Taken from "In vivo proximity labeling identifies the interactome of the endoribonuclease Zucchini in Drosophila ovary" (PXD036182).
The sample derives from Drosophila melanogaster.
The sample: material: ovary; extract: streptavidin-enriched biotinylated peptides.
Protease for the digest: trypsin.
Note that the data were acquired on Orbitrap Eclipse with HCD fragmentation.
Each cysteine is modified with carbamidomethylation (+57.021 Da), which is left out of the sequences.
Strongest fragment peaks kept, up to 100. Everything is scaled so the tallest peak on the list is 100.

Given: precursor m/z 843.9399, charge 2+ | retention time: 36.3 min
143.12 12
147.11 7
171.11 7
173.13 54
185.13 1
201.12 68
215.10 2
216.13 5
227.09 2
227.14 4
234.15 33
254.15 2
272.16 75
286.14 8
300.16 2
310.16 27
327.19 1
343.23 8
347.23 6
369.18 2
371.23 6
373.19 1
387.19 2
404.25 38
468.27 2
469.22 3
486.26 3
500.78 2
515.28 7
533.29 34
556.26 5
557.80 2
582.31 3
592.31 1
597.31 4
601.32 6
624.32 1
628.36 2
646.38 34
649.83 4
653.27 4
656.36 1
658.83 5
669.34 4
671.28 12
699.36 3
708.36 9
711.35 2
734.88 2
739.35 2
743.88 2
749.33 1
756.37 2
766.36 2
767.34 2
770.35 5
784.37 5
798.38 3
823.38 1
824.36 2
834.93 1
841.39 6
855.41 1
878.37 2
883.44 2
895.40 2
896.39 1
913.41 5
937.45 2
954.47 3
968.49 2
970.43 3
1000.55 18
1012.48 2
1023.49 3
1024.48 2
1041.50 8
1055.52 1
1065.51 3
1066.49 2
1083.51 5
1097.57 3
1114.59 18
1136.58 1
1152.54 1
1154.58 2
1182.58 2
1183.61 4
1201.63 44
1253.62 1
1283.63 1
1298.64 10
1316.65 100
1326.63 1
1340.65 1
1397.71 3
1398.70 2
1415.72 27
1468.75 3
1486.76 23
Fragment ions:
143.12: internal AV-CO
147.11: y1+
171.11: internal AV
173.13: a2+
185.13: internal LA
201.12: b2+
215.10: internal VD
216.13: y2-H2O+
234.15: y2+
254.15: b3-H2O+
272.16: b3+
286.14: internal AVD
300.16: internal LEG
343.23: a4+
347.23: y3+
371.23: b4+
387.19: internal EGLS
404.25: y4+
468.27: internal K(+226.08)L
469.22: internal NK(+226.08)
486.26: b5+
500.78: y7++
515.28: y5-H2O+
533.29: y5+
556.26: internal SNK(+226.08)
557.80: y8++
582.31: internal NK(+226.08)L
592.31: y9-H2O++
597.31: internal K(+226.08)LE
601.32: y9++
628.36: y6-H2O+
646.38: y6+
649.83: y10-H2O++
658.83: y10++
669.34: internal SNK(+226.08)L
671.28: internal DSNK(+226.08)
699.36: y11-H2O++
708.36: y11++
711.35: internal NK(+226.08)LE
734.88: y12-H2O++
743.88: y12++
834.93: parent-H2O++
1000.55: y7+
1023.49: b8-H2O+
1024.48: b8-NH3+
1041.50: b8+
1097.57: y8-NH3+
1114.59: y8+
1136.58: b9-H2O+
1154.58: b9+
1183.61: y9-H2O+
1201.63: y9+
1283.63: b10+
1298.64: y10-H2O+
1316.65: y10+
1340.65: b11+
1397.71: y11-H2O+
1398.70: y11-NH3+
1415.72: y11+
1468.75: y12-H2O+
1486.76: y12+
Peptide matches:
1. SLAVDSNK(+226.08)LEGLSK, 70%
2. something else, 30%
Observed mass: 1685.865 Da